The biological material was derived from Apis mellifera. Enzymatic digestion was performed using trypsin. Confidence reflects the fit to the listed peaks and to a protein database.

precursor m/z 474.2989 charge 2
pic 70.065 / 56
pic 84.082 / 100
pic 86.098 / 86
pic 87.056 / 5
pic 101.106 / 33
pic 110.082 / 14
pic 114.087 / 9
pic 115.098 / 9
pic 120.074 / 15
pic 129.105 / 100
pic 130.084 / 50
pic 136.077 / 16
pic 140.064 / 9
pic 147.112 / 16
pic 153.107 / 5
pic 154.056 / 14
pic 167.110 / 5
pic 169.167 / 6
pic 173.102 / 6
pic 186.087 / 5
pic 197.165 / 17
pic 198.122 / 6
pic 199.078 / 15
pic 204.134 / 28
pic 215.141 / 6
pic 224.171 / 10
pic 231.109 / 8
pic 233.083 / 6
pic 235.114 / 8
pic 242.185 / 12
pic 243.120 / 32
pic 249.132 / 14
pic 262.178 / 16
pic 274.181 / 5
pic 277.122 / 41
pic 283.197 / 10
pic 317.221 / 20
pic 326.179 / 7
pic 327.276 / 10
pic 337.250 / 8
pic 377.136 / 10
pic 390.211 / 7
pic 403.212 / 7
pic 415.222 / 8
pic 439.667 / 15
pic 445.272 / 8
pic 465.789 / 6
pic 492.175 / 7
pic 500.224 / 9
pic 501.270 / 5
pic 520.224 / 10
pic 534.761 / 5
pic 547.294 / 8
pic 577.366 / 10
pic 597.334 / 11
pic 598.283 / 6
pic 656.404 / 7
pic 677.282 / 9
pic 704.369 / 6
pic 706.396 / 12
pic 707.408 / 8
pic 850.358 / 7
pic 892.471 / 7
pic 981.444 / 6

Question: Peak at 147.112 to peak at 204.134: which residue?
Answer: A residue mass of 57.021, that of glycine (G), matches the observed gap of 57.022.

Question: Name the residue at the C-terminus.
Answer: That is lysine (K).

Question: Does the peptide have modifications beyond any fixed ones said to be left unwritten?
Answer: No, none.

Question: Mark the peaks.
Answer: {"147.112": "y(1)+", "204.134": "y(2)+", "317.221": "y(3)+", "577.366": "y(5)+", "242.185": "b(2)+", "129.105": "y(1)-H2O+", "130.084": "y(1)-NH3+", "224.171": "b(2)-H2O+", "501.270": "b(4)-NH3+", "101.106": "a(1)+", "465.789": "prec-NH3++", "84.082": "imm K-NH3", "86.098": "imm L/I"}

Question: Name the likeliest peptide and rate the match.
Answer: KIEFILGK
Conf.: 99%

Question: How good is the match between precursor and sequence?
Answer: With a calculated m/z of 474.2999, the error comes to -2.0 ppm.

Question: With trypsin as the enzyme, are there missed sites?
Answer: 1 skipped, after K1.